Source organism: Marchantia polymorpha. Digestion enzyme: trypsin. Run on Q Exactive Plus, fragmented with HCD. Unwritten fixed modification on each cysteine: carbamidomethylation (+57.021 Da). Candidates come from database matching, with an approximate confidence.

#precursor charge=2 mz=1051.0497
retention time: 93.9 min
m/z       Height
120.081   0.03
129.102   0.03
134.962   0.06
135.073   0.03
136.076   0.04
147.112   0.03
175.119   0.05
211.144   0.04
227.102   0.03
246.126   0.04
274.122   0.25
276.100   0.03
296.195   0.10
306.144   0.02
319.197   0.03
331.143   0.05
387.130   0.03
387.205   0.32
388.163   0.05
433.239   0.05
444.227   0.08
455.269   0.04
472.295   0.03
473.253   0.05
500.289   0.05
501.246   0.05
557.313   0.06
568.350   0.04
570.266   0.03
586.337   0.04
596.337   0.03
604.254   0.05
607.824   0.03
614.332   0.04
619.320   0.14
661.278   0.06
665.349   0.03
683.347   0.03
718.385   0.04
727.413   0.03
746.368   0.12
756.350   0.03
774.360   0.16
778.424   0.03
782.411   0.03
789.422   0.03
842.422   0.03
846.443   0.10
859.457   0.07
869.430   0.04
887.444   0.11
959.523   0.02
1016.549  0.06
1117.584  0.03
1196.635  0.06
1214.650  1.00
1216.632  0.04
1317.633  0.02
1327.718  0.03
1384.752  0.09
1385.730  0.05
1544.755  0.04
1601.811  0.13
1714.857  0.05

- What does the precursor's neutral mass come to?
  2100.085 Da, obtained as 2 × (m/z − 1.00728).

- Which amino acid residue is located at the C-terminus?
  Residue: lysine (K).

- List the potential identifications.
  #1 ICLLGCGIPTGLGAVWNTAK [confident, 99%]

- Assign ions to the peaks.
  147.11 -> y1; 319.20 -> y3; 433.24 -> y4; 619.32 -> y5; 718.39 -> y6; 789.42 -> y7; 846.44 -> y8; 959.52 -> y9; 1016.55 -> y10; 1117.58 -> y11; 1214.65 -> y12; 607.82 -> y12(2+); 1327.72 -> y13; 1384.75 -> y14; 1601.81 -> y16; 274.12 -> b2; 387.21 -> b3; 500.29 -> b4; 557.31 -> b5; 774.36 -> b7; 887.44 -> b8; 129.10 -> y1-H2O; 1196.64 -> y12-H2O; 756.35 -> b7-H2O; 869.43 -> b8-H2O; 246.13 -> a2; 472.30 -> a4; 746.37 -> a7; 211.14 -> internal IP; 331.14 -> internal LGC; 388.16 -> internal LGCG; 444.23 -> internal CLLG; 501.25 -> internal VWNT